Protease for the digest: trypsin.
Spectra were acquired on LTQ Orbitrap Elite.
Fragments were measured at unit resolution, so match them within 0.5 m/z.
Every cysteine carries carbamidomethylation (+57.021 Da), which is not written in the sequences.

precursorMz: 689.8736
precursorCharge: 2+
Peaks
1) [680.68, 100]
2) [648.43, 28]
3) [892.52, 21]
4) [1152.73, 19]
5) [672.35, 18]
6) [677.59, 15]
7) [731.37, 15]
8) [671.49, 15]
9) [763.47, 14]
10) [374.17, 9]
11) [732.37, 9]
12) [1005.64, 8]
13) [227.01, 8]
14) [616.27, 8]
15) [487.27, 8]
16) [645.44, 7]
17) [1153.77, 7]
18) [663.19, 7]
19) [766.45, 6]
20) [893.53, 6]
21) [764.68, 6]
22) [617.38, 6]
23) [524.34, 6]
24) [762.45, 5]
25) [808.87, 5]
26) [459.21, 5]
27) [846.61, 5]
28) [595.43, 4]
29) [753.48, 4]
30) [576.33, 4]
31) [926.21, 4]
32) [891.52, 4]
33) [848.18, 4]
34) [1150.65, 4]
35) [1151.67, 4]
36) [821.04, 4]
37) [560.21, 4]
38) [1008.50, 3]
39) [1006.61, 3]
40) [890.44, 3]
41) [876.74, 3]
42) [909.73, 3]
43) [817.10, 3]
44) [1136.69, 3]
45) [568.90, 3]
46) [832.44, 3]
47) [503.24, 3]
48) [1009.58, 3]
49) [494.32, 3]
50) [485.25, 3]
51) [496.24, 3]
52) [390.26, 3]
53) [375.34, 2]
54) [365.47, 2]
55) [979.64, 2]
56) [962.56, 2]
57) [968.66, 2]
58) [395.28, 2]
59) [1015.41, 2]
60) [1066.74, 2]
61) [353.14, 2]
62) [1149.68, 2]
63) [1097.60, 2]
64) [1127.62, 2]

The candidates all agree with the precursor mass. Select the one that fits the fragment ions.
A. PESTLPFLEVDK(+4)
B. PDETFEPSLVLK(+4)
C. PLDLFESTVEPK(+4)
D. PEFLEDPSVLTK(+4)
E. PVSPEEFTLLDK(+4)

D: PEFLEDPSVLTK(+4). The counts of b and y ions that match are 5 for A, 1 for B, 0 for C, 14 for D and 0 for E.

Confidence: 0.99
Fragment annotation: 680.68 [p-H2O 2+], 648.43 [y6], 892.52 [y8], 1152.73 [y10], 731.37 [b6], 763.47 [y7], 374.17 [b3], 732.37 [b6 iso1], 1005.64 [y9], 616.27 [b5], 487.27 [b4], 1153.77 [y10 iso1], 893.53 [y8 iso1], 459.21 [a4], 1006.61 [y9 iso1], 375.34 [b3 iso1], 1127.62 [b10]